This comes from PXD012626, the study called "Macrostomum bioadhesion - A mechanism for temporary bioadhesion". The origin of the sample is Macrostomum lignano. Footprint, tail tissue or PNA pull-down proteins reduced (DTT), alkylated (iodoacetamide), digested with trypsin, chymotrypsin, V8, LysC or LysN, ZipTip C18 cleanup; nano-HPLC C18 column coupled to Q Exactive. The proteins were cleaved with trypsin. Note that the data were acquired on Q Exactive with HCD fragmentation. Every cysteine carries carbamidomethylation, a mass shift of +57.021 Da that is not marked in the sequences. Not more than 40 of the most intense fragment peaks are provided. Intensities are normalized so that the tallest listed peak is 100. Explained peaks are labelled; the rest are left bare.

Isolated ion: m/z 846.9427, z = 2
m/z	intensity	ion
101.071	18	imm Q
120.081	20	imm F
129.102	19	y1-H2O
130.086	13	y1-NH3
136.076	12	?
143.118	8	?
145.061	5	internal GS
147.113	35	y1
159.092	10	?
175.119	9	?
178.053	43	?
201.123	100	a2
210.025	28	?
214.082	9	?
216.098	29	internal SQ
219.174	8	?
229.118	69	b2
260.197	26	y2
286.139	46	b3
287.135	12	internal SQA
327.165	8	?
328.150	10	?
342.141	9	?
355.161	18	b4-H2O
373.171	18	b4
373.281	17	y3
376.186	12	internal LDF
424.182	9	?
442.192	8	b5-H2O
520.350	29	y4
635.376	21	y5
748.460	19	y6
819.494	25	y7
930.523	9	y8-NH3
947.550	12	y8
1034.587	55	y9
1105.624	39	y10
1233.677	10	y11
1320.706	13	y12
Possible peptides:
1. DLGSSQASQALDFLLK - 99%
Molecular formula: C74H121N19O26; Monoisotopic mass: 1691.8730 Da; Precursor mass error: -1.3 ppm; Intensity explained: 81%; Cleavages seen: 14 of 15; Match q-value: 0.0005; Protein: Uncharacterized protein (BOX15_Mlig011213g1, A0A267F9R6); Residues: 115-130; Organism: Macrostomum lignano